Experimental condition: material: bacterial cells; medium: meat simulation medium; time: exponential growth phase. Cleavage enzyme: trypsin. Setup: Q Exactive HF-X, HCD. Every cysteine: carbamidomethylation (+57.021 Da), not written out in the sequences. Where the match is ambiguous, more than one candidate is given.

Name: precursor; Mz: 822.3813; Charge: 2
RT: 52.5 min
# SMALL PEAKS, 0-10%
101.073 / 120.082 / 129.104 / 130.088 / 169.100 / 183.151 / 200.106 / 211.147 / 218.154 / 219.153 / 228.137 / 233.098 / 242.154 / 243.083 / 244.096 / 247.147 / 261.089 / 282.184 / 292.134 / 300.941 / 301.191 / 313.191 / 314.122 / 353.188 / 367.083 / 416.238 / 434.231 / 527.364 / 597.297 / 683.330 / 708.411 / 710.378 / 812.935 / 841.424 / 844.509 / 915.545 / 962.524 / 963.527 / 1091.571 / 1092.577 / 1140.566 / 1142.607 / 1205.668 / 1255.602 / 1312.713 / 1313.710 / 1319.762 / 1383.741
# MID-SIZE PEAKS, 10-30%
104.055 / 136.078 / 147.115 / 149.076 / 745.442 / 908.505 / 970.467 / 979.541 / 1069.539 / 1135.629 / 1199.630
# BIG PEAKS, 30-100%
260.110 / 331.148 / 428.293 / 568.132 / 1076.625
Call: MEQDAVEMLYSEAK, confident, 98%
Mods: none; Calculated mass: 1642.7219 Da; Precursor mass error: +15.9 ppm; Explained intensity: 21%; Cleavages seen: 10 of 13
Annotated peaks: y1 = 147.12, y2 = 218.15, y4 = 434.23, y5 = 597.30, y6 = 710.38, y7 = 841.42, y8 = 970.47, y9 = 1069.54, y10 = 1140.57, y11 = 1255.60, y1-H2O = 129.10, y1-NH3 = 130.09, y12-H2O++ = 683.33, b2-H2O = 243.08, a2 = 233.10, imm(Q) = 101.07, imm(M) = 104.06, imm(Y) = 136.08